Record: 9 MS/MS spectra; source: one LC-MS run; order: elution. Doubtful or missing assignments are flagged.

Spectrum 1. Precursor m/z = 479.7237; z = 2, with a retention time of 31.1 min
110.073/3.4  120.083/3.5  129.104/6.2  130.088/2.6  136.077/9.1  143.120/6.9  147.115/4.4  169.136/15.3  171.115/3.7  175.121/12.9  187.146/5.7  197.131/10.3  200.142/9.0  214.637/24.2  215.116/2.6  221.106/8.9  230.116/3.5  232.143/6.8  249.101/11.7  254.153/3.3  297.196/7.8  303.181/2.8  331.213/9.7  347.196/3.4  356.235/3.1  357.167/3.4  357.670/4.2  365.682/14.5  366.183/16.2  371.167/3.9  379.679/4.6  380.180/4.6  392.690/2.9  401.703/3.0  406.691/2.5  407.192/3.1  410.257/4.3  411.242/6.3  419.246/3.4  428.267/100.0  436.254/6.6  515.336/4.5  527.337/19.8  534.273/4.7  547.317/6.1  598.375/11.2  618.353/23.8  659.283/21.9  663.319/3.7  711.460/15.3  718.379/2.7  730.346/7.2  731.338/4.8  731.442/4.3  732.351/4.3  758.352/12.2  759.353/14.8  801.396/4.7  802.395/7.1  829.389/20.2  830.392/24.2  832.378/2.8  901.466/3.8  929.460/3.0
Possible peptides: unidentified

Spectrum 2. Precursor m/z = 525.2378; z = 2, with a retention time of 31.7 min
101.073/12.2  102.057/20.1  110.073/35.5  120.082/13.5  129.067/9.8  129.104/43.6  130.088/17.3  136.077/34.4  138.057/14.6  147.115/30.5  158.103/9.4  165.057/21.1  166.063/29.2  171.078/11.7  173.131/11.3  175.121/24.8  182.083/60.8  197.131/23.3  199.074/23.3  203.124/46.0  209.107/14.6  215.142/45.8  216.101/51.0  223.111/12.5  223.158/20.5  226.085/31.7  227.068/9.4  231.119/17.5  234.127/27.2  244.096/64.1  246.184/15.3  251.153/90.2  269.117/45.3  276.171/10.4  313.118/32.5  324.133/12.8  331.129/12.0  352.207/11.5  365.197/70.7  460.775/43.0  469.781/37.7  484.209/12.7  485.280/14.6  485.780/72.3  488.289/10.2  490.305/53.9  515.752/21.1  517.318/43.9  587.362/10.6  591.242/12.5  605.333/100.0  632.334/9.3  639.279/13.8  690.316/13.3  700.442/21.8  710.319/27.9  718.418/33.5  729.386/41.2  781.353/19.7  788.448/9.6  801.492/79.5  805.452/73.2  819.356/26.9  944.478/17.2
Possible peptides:
* AHDVTDAASY | highly likely, 85%
Molecular formula: C44H64N12O18 | Stretches of unproven order: A1-H2, V4-D6
What each peak is:
101.073/12.2(?)  102.057/20.1(?)  110.073/35.5(imm H)  120.082/13.5(?)  129.067/9.8(?)  129.104/43.6(?)  130.088/17.3(?)  136.077/34.4(imm Y)  138.057/14.6(?)  147.115/30.5(?)  158.103/9.4(?)  165.057/21.1(?)  166.063/29.2(?)  171.078/11.7(?)  173.131/11.3(?)  175.121/24.8(?)  182.083/60.8(y1)  197.131/23.3(?)  199.074/23.3(?)  203.124/46.0(?)  209.107/14.6(b2)  215.142/45.8(?)  216.101/51.0(?)  223.111/12.5(?)  223.158/20.5(?)  226.085/31.7(?)  227.068/9.4(?)  231.119/17.5(?)  234.127/27.2(?)  244.096/64.1(?)  246.184/15.3(?)  251.153/90.2(?)  269.117/45.3(y2)  276.171/10.4(?)  313.118/32.5(?)  324.133/12.8(b3)  331.129/12.0(?)  352.207/11.5(?)  365.197/70.7(?)  460.775/43.0(?)  469.781/37.7(?)  484.209/12.7(?)  485.280/14.6(?)  485.780/72.3(?)  488.289/10.2(?)  490.305/53.9(?)  515.752/21.1(?)  517.318/43.9(?)  587.362/10.6(?)  591.242/12.5(?)  605.333/100.0(?)  632.334/9.3(?)  639.279/13.8(b6)  690.316/13.3(?)  700.442/21.8(?)  710.319/27.9(b7)  718.418/33.5(?)  729.386/41.2(?)  781.353/19.7(b8)  788.448/9.6(?)  801.492/79.5(?)  805.452/73.2(?)  819.356/26.9(?)  944.478/17.2(?)

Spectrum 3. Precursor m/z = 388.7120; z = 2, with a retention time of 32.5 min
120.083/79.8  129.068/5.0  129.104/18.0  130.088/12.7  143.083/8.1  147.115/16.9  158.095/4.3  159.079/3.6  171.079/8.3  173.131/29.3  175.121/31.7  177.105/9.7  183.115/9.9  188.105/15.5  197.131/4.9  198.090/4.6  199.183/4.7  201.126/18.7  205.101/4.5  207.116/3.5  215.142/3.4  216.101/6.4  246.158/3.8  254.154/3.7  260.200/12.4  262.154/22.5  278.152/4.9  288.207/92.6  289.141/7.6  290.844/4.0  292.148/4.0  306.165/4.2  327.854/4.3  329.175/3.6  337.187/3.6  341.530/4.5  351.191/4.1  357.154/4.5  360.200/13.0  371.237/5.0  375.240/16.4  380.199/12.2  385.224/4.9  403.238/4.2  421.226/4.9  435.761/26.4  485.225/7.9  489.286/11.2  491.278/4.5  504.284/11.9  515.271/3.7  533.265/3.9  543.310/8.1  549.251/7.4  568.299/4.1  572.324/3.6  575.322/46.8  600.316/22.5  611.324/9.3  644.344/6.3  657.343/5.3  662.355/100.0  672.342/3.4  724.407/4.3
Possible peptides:
* GFT[Dehydrated]NISR | highly likely, 90%
Molecular formula: C34H53N11O10 | Source protein: Large ribosomal subunit protein uL15 (rplO, A0AB35G061) | Residues: 63-69 | Taxon: Leuconostoc gelidum | Stretches of unproven order: none
What each peak is:
120.083/79.8(imm F)  129.068/5.0(?)  129.104/18.0(?)  130.088/12.7(?)  143.083/8.1(?)  147.115/16.9(?)  158.095/4.3(y1-NH3)  159.079/3.6(?)  171.079/8.3(?)  173.131/29.3(?)  175.121/31.7(y1)  177.105/9.7(a2)  183.115/9.9(?)  188.105/15.5(?)  197.131/4.9(?)  198.090/4.6(?)  199.183/4.7(?)  201.126/18.7(?)  205.101/4.5(b2)  207.116/3.5(?)  215.142/3.4(?)  216.101/6.4(?)  246.158/3.8(?)  254.154/3.7(?)  260.200/12.4(?)  262.154/22.5(y2)  278.152/4.9(y5-NH3^2+)  288.207/92.6(?)  289.141/7.6(?)  290.844/4.0(?)  292.148/4.0(?)  306.165/4.2(?)  327.854/4.3(?)  329.175/3.6(?)  337.187/3.6(?)  341.530/4.5(?)  351.191/4.1(y6-H2O^2+)  357.154/4.5(?)  360.200/13.0(y6^2+)  371.237/5.0(?)  375.240/16.4(y3)  380.199/12.2(parent-NH3^2+)  385.224/4.9(?)  403.238/4.2(?)  421.226/4.9(?)  435.761/26.4(?)  485.225/7.9(?)  489.286/11.2(y4)  491.278/4.5(?)  504.284/11.9(?)  515.271/3.7(b5)  533.265/3.9(?)  543.310/8.1(?)  549.251/7.4(?)  568.299/4.1(?)  572.324/3.6(y5)  575.322/46.8(?)  600.316/22.5(?)  611.324/9.3(?)  644.344/6.3(?)  657.343/5.3(?)  662.355/100.0(?)  672.342/3.4(?)  724.407/4.3(?)

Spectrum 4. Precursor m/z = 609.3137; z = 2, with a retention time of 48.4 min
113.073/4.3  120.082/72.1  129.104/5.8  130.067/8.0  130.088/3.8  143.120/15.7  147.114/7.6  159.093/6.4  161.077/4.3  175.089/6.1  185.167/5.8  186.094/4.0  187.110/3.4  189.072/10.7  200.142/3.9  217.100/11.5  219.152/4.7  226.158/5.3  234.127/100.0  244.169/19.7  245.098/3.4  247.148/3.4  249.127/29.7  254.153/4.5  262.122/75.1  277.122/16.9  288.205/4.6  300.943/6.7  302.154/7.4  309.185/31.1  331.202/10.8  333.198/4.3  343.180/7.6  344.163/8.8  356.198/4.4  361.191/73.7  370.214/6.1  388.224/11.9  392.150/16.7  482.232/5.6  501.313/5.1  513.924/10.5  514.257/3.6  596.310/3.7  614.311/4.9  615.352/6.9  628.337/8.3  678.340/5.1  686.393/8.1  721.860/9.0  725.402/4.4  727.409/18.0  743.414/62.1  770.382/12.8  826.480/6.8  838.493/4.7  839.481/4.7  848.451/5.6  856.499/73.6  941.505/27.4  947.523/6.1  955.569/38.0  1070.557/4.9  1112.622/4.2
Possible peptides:
* FEDVVD[Dehydrated]GVEVK | about even, 50%
* FEDVVDGVE[Dehydrated]VK | less likely, 20%
What each peak is under the best match:
113.073/4.3(?)  120.082/72.1(imm F)  129.104/5.8(y1-H2O)  130.067/8.0(?)  130.088/3.8(y1-NH3)  143.120/15.7(?)  147.114/7.6(y1)  159.093/6.4(?)  161.077/4.3(?)  175.089/6.1(?)  185.167/5.8(?)  186.094/4.0(?)  187.110/3.4(?)  189.072/10.7(?)  200.142/3.9(?)  217.100/11.5(?)  219.152/4.7(?)  226.158/5.3(?)  234.127/100.0(?)  244.169/19.7(?)  245.098/3.4(?)  247.148/3.4(?)  249.127/29.7(a2)  254.153/4.5(?)  262.122/75.1(?)  277.122/16.9(b2)  288.205/4.6(?)  300.943/6.7(?)  302.154/7.4(?)  309.185/31.1(?)  331.202/10.8(?)  333.198/4.3(?)  343.180/7.6(?)  344.163/8.8(?)  356.198/4.4(?)  361.191/73.7(?)  370.214/6.1(?)  388.224/11.9(?)  392.150/16.7(b3)  482.232/5.6(?)  501.313/5.1(?)  513.924/10.5(?)  514.257/3.6(?)  596.310/3.7(?)  614.311/4.9(?)  615.352/6.9(?)  628.337/8.3(y6)  678.340/5.1(?)  686.393/8.1(?)  721.860/9.0(?)  725.402/4.4(?)  727.409/18.0(y7)  743.414/62.1(?)  770.382/12.8(?)  826.480/6.8(y8)  838.493/4.7(?)  839.481/4.7(?)  848.451/5.6(?)  856.499/73.6(?)  941.505/27.4(y9)  947.523/6.1(?)  955.569/38.0(?)  1070.557/4.9(y10)  1112.622/4.2(?)

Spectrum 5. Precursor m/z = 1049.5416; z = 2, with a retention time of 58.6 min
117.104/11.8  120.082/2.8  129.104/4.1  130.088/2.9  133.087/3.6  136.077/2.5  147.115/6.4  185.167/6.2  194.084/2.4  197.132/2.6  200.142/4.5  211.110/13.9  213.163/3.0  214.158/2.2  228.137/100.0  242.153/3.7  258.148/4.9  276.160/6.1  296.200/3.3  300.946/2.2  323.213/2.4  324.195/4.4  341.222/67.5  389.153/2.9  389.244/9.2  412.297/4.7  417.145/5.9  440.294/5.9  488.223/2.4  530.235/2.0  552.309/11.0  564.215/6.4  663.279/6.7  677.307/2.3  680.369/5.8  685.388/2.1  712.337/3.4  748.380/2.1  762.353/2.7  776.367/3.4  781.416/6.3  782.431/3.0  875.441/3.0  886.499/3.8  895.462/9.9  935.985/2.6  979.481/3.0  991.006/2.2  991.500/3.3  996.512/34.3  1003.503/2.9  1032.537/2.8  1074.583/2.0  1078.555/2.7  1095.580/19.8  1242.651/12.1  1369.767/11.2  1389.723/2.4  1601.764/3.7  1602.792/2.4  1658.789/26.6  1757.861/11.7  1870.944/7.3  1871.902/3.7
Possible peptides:
* VQLVGDD[Dehydrated]FFVTNTQYLEK | about even, 45%
* VQLVGD[Dehydrated]DFFVTNTQYLEK | about even, 40%
What each peak is under the best match:
117.104/11.8(?)  120.082/2.8(imm F)  129.104/4.1(y1-H2O)  130.088/2.9(y1-NH3)  133.087/3.6(?)  136.077/2.5(imm Y)  147.115/6.4(y1)  185.167/6.2(internal LV-CO)  194.084/2.4(?)  197.132/2.6(?)  200.142/4.5(a2)  211.110/13.9(b2-NH3)  213.163/3.0(internal LV)  214.158/2.2(internal QL-CO)  228.137/100.0(b2)  242.153/3.7(internal QL)  258.148/4.9(y2-H2O)  276.160/6.1(y2)  296.200/3.3(?)  300.946/2.2(?)  323.213/2.4(b3-H2O)  324.195/4.4(b3-NH3)  341.222/67.5(b3)  389.153/2.9(?)  389.244/9.2(y3)  412.297/4.7(a4)  417.145/5.9(internal GDD[Dehydrated]F)  440.294/5.9(b4)  488.223/2.4(?)  530.235/2.0(?)  552.309/11.0(y4)  564.215/6.4(?)  663.279/6.7(?)  677.307/2.3(?)  680.369/5.8(y5)  685.388/2.1(?)  712.337/3.4(?)  748.380/2.1(?)  762.353/2.7(?)  776.367/3.4(?)  781.416/6.3(y6)  782.431/3.0(?)  875.441/3.0(?)  886.499/3.8(?)  895.462/9.9(y7)  935.985/2.6(?)  979.481/3.0(y8-NH3)  991.006/2.2(y17-H2O^2+)  991.500/3.3(y17-NH3^2+)  996.512/34.3(y8)  1003.503/2.9(b9)  1032.537/2.8(?)  1074.583/2.0(?)  1078.555/2.7(y9-NH3)  1095.580/19.8(y9)  1242.651/12.1(y10)  1369.767/11.2(?)  1389.723/2.4(y11)  1601.764/3.7(y13)  1602.792/2.4(?)  1658.789/26.6(y14)  1757.861/11.7(y15)  1870.944/7.3(y16)  1871.902/3.7(?)

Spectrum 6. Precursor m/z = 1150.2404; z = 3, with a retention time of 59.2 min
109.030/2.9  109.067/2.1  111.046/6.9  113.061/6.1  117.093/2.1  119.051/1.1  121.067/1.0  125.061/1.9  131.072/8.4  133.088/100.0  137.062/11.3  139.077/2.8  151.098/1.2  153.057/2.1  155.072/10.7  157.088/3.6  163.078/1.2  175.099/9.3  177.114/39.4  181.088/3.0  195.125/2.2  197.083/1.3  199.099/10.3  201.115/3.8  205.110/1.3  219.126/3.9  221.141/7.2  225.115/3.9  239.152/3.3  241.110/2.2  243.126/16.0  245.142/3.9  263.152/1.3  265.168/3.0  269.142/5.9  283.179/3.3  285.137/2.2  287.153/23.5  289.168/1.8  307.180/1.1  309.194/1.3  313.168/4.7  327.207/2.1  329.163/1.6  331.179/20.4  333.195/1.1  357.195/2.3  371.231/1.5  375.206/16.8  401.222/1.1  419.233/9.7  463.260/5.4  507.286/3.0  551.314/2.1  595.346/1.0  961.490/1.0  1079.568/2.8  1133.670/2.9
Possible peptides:
* WSEGGLETDSNIPVNEAATGLHYGQNIFEGLK via the M+2 peak | about even, 40%
What each peak is:
109.030/2.9(?)  109.067/2.1(?)  111.046/6.9(?)  113.061/6.1(?)  117.093/2.1(?)  119.051/1.1(?)  121.067/1.0(?)  125.061/1.9(?)  131.072/8.4(?)  133.088/100.0(?)  137.062/11.3(?)  139.077/2.8(?)  151.098/1.2(?)  153.057/2.1(?)  155.072/10.7(?)  157.088/3.6(?)  163.078/1.2(?)  175.099/9.3(?)  177.114/39.4(?)  181.088/3.0(?)  195.125/2.2(?)  197.083/1.3(?)  199.099/10.3(?)  201.115/3.8(?)  205.110/1.3(?)  219.126/3.9(?)  221.141/7.2(?)  225.115/3.9(?)  239.152/3.3(?)  241.110/2.2(?)  243.126/16.0(?)  245.142/3.9(?)  263.152/1.3(?)  265.168/3.0(?)  269.142/5.9(?)  283.179/3.3(?)  285.137/2.2(?)  287.153/23.5(?)  289.168/1.8(?)  307.180/1.1(?)  309.194/1.3(?)  313.168/4.7(?)  327.207/2.1(?)  329.163/1.6(?)  331.179/20.4(?)  333.195/1.1(?)  357.195/2.3(?)  371.231/1.5(?)  375.206/16.8(?)  401.222/1.1(?)  419.233/9.7(?)  463.260/5.4(?)  507.286/3.0(?)  551.314/2.1(?)  595.346/1.0(?)  961.490/1.0(?)  1079.568/2.8(y20^2+)  1133.670/2.9(?)

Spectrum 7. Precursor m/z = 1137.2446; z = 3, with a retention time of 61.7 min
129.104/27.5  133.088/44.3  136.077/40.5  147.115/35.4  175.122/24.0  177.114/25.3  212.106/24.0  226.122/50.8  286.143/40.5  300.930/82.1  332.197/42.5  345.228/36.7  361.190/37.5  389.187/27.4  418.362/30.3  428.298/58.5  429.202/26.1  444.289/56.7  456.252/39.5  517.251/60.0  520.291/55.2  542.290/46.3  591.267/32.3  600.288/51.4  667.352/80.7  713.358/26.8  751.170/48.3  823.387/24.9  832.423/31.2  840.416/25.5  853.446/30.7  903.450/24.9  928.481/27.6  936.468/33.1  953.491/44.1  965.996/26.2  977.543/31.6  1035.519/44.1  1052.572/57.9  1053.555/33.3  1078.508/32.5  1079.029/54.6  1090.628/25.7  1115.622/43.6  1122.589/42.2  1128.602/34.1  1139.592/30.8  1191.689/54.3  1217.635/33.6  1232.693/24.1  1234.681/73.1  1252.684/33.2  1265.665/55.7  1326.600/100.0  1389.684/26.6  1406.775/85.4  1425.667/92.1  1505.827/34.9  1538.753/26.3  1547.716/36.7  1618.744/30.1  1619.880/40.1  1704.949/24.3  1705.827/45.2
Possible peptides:
* QANIHEFIVSLPAGYQTIVDDENSVFSTGQK via the M+2 peak | more likely than not, 80%
* QANIHEFIVSLPAGYQ[Deamidated]TIVDDENSVFSTGQK via the M+1 peak | less likely, 10%
Source protein: ABC transporter ATP-binding protein (C122C_0973, A0A9Q3XTC2) | Residues: 466-496 | Taxon: Leuconostoc gasicomitatum
What each peak is under the best match:
129.104/27.5(y1-H2O)  133.088/44.3(?)  136.077/40.5(imm Y)  147.115/35.4(y1)  175.122/24.0(?)  177.114/25.3(?)  212.106/24.0(?)  226.122/50.8(internal PAG)  286.143/40.5(?)  300.930/82.1(?)  332.197/42.5(y3)  345.228/36.7(?)  361.190/37.5(?)  389.187/27.4(internal PAGY)  418.362/30.3(?)  428.298/58.5(?)  429.202/26.1(?)  444.289/56.7(?)  456.252/39.5(?)  517.251/60.0(internal PAGYQ)  520.291/55.2(?)  542.290/46.3(?)  591.267/32.3(?)  600.288/51.4(?)  667.352/80.7(y6)  713.358/26.8(?)  751.170/48.3(?)  823.387/24.9(b7-NH3)  832.423/31.2(?)  840.416/25.5(b7)  853.446/30.7(y8)  903.450/24.9(?)  928.481/27.6(?)  936.468/33.1(b8-NH3)  953.491/44.1(b8)  965.996/26.2(?)  977.543/31.6(?)  1035.519/44.1(b9-NH3)  1052.572/57.9(b9)  1053.555/33.3(?)  1078.508/32.5(y20^2+)  1079.029/54.6(?)  1090.628/25.7(?)  1115.622/43.6(?)  1122.589/42.2(b10-NH3)  1128.602/34.1(?)  1139.592/30.8(b10)  1191.689/54.3(?)  1217.635/33.6(?)  1232.693/24.1(?)  1234.681/73.1(b11-H2O)  1252.684/33.2(b11)  1265.665/55.7(?)  1326.600/100.0(y12)  1389.684/26.6(?)  1406.775/85.4(?)  1425.667/92.1(y13)  1505.827/34.9(?)  1538.753/26.3(y14)  1547.716/36.7(?)  1618.744/30.1(?)  1619.880/40.1(?)  1704.949/24.3(?)  1705.827/45.2(?)

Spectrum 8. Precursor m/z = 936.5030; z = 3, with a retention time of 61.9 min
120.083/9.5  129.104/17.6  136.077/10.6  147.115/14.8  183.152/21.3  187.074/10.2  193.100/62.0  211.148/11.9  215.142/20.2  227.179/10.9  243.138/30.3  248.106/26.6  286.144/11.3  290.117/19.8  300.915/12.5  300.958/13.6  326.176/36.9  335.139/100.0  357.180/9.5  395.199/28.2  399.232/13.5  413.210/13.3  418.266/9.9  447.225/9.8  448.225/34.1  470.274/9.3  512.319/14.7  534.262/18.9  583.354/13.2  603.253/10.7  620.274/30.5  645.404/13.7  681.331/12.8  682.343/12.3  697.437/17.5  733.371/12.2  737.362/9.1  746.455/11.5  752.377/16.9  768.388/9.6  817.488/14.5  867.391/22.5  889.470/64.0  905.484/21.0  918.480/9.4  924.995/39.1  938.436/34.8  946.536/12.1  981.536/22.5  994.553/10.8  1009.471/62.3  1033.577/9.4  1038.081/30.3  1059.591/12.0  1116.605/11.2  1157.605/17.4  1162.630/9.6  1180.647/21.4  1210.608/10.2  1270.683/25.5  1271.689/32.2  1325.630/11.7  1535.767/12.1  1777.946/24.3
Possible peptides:
* [Carbamidomethyl]-YNIGDILLAPAYGNLEKPFTGQVEK | less likely, 35%
What each peak is:
120.083/9.5(imm F)  129.104/17.6(y1-H2O)  136.077/10.6(imm Y)  147.115/14.8(y1)  183.152/21.3(?)  187.074/10.2(?)  193.100/62.0(a1)  211.148/11.9(?)  215.142/20.2(?)  227.179/10.9(internal IL)  243.138/30.3(y4-H2O^2+)  248.106/26.6(?)  286.144/11.3(internal IGD)  290.117/19.8(?)  300.915/12.5(?)  300.958/13.6(?)  326.176/36.9(?)  335.139/100.0(b2)  357.180/9.5(internal NLE)  395.199/28.2(?)  399.232/13.5(internal IGDI)  413.210/13.3(?)  418.266/9.9(?)  447.225/9.8(?)  448.225/34.1(b3)  470.274/9.3(?)  512.319/14.7(?)  534.262/18.9(?)  583.354/13.2(?)  603.253/10.7(b5-NH3)  620.274/30.5(b5)  645.404/13.7(?)  681.331/12.8(?)  682.343/12.3(?)  697.437/17.5(?)  733.371/12.2(b6)  737.362/9.1(?)  746.455/11.5(?)  752.377/16.9(?)  768.388/9.6(?)  817.488/14.5(?)  867.391/22.5(?)  889.470/64.0(y16^2+)  905.484/21.0(y8)  918.480/9.4(?)  924.995/39.1(y17^2+)  938.436/34.8(?)  946.536/12.1(?)  981.536/22.5(y18^2+)  994.553/10.8(?)  1009.471/62.3(?)  1033.577/9.4(y9)  1038.081/30.3(y19^2+)  1059.591/12.0(?)  1116.605/11.2(?)  1157.605/17.4(?)  1162.630/9.6(y10)  1180.647/21.4(y22^2+)  1210.608/10.2(?)  1270.683/25.5(?)  1271.689/32.2(?)  1325.630/11.7(?)  1535.767/12.1(?)  1777.946/24.3(y16)

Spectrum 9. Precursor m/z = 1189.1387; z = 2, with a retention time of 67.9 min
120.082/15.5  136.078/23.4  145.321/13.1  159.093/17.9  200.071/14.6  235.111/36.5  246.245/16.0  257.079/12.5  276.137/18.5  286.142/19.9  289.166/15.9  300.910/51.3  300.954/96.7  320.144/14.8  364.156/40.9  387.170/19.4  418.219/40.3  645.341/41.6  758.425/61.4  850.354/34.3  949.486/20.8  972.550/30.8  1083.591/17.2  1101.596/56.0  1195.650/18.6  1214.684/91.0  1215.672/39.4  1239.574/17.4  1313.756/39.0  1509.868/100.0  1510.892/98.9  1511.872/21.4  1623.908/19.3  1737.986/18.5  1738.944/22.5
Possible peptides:
* AYEFQNNPVVLETILNELNR via the M+1 peak | highly likely, 95%
Molecular formula: C106H166N28O34 | Source protein: Helix-turn-helix transcriptional regulator (C122C_1295, A0A9Q3XSS7) | Residues: 88-107 | Taxon: Leuconostoc gasicomitatum | Stretches of unproven order: A1-Y2, F4-Q5, P8-V9, T13-I14, N16-L18, N19-R20
What each peak is:
120.082/15.5(imm F)  136.078/23.4(imm Y)  145.321/13.1(?)  159.093/17.9(?)  200.071/14.6(?)  235.111/36.5(b2)  246.245/16.0(?)  257.079/12.5(?)  276.137/18.5(internal FQ)  286.142/19.9(?)  289.166/15.9(y2)  300.910/51.3(?)  300.954/96.7(?)  320.144/14.8(?)  364.156/40.9(b3)  387.170/19.4(?)  418.219/40.3(?)  645.341/41.6(y5)  758.425/61.4(y6)  850.354/34.3(b7-NH3)  949.486/20.8(?)  972.550/30.8(y8)  1083.591/17.2(y9-H2O)  1101.596/56.0(y9)  1195.650/18.6(?)  1214.684/91.0(y10)  1215.672/39.4(?)  1239.574/17.4(?)  1313.756/39.0(y11)  1509.868/100.0(y13)  1510.892/98.9(?)  1511.872/21.4(?)  1623.908/19.3(y14)  1737.986/18.5(y15)  1738.944/22.5(?)

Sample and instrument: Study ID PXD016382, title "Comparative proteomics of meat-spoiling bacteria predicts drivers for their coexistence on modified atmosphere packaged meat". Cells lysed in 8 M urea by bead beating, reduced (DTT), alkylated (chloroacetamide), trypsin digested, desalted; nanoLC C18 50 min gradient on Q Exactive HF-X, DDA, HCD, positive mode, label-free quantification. Sample conditions: material: bacterial cells; medium: meat simulation medium; time: exponential growth phase. Protease used: trypsin. The spectra come from Q Exactive HF-X, and fragmentation was by HCD.